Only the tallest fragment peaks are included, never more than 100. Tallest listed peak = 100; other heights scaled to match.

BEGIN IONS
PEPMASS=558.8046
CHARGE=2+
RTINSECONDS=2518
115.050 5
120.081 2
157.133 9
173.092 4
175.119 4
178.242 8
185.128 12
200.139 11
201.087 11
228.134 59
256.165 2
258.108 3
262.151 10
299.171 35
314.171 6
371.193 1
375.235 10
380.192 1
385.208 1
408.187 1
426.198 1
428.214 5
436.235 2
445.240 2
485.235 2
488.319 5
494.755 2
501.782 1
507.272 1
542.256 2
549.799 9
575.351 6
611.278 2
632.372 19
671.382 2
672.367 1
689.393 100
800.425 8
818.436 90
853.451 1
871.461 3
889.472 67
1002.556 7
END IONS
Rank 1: [+43.0058]-ALAEGGSILSR
Reliability: 0.85
Runners-up: none in contention
PTMs: carbamylation on the N-terminus | Chemical formula: C46H81N15O17 | Monoisotopic mass: 1115.5935 Da | Share of listed intensity explained: 96% | Cleavages seen: 10 of 10 | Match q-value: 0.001 | Protein's organism: Homo sapiens | Neutral mass: 1115.595 Da | Residues the ladder does not order: none
Assignments: {"y1": 175.12, "y2": 262.15, "y3": 375.24, "y4": 488.32, "y5": 575.35, "y6": 632.37, "y7": 689.39, "y8": 818.44, "y9": 889.47, "y9++": 445.24, "y10": 1002.56, "y10++": 501.78, "b1": 115.05, "b2": 228.13, "b3": 299.17, "b4": 428.21, "b5": 485.24, "b6": 542.26, "y7-H2O": 671.38, "y7-NH3": 672.37, "y8-H2O": 800.43, "y9-H2O": 871.46, "y9-H2O++": 436.24, "b7-H2O": 611.28, "a2": 200.14, "parent-H2O++": 549.80, "internal LA-CO": 157.13, "internal AE-CO": 173.09, "internal LA": 185.13, "internal AE": 201.09, "internal AEG": 258.11, "internal LAE": 314.17, "internal LAEG": 371.19}

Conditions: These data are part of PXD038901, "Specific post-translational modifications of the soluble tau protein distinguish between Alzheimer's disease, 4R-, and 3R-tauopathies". Taxonomy: Homo sapiens. Experimental condition: material: post mortem brain cortex. Protease used: trypsin. For these measurements the instrument was Orbitrap Fusion Lumos and fragmentation was done by HCD.